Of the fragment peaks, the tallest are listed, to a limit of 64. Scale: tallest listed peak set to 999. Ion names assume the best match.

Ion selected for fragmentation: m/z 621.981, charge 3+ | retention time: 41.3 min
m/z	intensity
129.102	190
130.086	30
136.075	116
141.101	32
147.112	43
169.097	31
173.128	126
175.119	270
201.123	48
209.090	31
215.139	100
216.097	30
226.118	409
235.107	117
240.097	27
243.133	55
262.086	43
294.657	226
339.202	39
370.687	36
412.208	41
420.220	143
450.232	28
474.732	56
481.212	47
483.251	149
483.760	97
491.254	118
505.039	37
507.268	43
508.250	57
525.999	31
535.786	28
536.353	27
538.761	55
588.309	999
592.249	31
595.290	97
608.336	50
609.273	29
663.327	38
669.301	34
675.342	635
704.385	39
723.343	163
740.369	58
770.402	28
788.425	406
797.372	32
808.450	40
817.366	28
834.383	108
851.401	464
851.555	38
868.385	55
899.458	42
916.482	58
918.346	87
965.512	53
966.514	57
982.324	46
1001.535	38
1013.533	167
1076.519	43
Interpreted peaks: 175.119 y1 +R; 420.220 y4 +TSG; 491.254 y5 +A; 588.309 y6 +P; 294.657 y6^2; 675.342 y7 +S; 788.425 y8 +L; 916.482 y9 +Q; 1013.533 y10 +P; 507.268 y10^2; 243.133 b2 +LE; 508.250 b4 +QH; 595.290 b5 +S; 723.343 b6 +Q; 851.401 b7 +Q; 474.732 b8^2 +P; 1076.519 b9 +Q; 538.761 b9^2; 899.458 y9-NH3; 450.232 y9-NH3^2; 834.383 b7-NH3; 215.139 a2; 141.101 int PA-CO; 169.097 int PA; 173.128 int LS-CO; 201.123 int LS; 216.097 int SQ; 226.118 int QP; 339.202 int PQL; 481.212 int QHSQ
Interpretation: LEQHSQQPQLSPATSGR
Estimated confidence: 0.99
Mods: none; Chemical formula: C77H126N26O28; Explained intensity: 74%; Cleavages seen: 12 of 16; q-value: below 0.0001; Source protein: Torsin-1A-interacting protein 1 (Tor1aip1, Q921T2); Observed mass: 1862.921 Da; Order not fixed by the main ion series: L1-E2, Q3-H4, T14-G16

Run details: The biological source of the sample is Mus musculus. Conditions of this sample: strain: Pkd1 flox/flox; Pax8rtTA; TetOCre; material: primary kidney cell culture; extract: anti-Anks3 immunoprecipitate, 75 kDa gel band. The peptides come from proteins digested with trypsin. Acquisition instrument: Q Exactive Plus.